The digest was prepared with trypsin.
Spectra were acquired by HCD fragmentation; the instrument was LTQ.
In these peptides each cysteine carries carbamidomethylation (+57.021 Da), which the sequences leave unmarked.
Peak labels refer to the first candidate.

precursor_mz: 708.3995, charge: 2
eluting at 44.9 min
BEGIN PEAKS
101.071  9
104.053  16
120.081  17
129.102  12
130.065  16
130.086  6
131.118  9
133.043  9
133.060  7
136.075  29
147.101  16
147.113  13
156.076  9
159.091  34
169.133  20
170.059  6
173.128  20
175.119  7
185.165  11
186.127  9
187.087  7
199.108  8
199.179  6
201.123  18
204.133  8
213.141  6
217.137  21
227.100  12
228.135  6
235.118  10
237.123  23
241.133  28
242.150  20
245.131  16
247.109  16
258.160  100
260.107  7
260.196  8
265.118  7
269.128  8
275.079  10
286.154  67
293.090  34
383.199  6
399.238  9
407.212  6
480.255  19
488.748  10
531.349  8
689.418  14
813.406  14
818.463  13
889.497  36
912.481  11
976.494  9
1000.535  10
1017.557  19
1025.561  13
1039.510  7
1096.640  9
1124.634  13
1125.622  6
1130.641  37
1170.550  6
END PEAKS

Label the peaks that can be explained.
147.113	y1 +K
260.196	y2 +L
531.349	y5 +GTI
689.418	y7 +SA
818.463	y8 +E
889.497	y9 +A
1017.557	y10 +Q
1130.641	y11 +L
286.154	b2 +WV
399.238	b3 +L
129.102	y1-H2O
130.086	y1-NH3
1000.535	y10-NH3
258.160	a2
101.071	imm Q
159.091	imm W

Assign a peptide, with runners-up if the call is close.
WVLQAESAGTILK (99%)

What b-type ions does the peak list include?
b2 and b3.

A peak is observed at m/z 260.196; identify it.
m/z 260.196 is y2: the last 2 residues (LK), charge 1+.